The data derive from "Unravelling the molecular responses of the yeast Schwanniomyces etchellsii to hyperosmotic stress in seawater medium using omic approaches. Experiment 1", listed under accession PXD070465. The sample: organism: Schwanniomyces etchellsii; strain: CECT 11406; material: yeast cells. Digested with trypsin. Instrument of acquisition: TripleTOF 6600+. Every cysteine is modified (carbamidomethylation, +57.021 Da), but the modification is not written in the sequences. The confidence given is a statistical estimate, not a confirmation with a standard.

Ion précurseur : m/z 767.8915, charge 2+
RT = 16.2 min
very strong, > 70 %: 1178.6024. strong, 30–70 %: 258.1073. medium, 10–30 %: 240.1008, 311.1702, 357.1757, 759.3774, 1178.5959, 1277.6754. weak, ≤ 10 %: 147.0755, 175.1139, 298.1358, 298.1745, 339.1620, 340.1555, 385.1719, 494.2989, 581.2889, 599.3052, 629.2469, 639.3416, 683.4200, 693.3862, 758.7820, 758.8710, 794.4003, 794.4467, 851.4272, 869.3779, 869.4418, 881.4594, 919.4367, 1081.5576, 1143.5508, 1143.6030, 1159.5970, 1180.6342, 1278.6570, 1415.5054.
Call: EQVPEASTIGGGVYK
Certainty: 0.90
Also possible: none in contention
Molecular formula: C67H107N17O24 | Explained intensity: 76% | Neutral mass: 1533.768 Da | Residues whose order the peaks leave open: E1-Q2, E5-A6, I9-K15
Peak assignments: y7 at 693.3862, y8 +T at 794.4467, y9 +S at 881.4594, y11 +EA at 1081.5576, y12 +P at 1178.6024, y13 +V at 1277.6754, y13++ at 639.3416, b2 +EQ at 258.1073, b3 +V at 357.1757, y12-NH3++ at 581.2889, b2-H2O at 240.1008, b3-H2O at 339.1620, b3-NH3 at 340.1555, precursor-H2O++ at 758.8710, precursor-NH3++ at 759.3774, int. PEAS at 385.1719, int. PEASTI at 599.3052